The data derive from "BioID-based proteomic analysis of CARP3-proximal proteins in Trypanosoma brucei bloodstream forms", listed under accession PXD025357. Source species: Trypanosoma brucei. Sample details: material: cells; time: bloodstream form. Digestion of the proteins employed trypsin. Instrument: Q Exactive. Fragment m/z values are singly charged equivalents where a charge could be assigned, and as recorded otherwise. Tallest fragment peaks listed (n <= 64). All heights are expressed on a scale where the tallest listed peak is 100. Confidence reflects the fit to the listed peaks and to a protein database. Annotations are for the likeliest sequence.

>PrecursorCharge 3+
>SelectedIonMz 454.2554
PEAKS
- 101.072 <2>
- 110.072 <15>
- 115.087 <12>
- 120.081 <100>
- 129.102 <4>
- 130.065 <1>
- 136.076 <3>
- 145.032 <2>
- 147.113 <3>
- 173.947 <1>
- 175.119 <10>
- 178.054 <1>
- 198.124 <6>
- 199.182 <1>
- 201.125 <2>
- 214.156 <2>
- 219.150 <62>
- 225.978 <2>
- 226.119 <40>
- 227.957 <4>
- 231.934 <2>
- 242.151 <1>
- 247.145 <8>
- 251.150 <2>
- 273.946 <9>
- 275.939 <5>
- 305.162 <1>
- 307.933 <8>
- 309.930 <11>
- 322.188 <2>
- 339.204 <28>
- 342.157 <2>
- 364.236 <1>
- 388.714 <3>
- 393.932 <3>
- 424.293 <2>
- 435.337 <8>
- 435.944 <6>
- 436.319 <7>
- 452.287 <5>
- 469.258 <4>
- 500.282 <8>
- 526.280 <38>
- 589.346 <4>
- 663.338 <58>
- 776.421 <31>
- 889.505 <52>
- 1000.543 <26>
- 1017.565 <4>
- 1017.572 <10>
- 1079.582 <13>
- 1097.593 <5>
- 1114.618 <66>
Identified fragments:
- 175.119: y1
- 322.188: y2
- 469.258: y3
- 526.280: y4
- 663.338: y5
- 776.421: y6
- 388.714: y6^2
- 889.505: y7
- 1017.565: y8
- 1114.618: y9
- 247.145: b2
- 305.162: y2-17
- 1000.543: y8-17
- 1097.593: y9-17
- 219.150: a2
- 198.124: internal PQ-28
- 214.156: internal QL-28
- 226.119: internal PQ
- 242.151: internal QL
- 251.150: internal LH
- 339.204: internal PQL
- 342.157: internal HGF
- 364.236: internal LLH
- 452.287: internal PQLL
- 589.346: internal PQLLH
- 101.072: imm. Q
- 110.072: imm. H
- 120.081: imm. F
Top candidate: FVPQLLHGFFR - 0.99
Modified residues: none; Theoretical neutral mass: 1359.7452 Da; Matched intensity: 82%; Backbone bonds with an ion: 9 of 10; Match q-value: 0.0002; Protein's organism: Trypanosoma brucei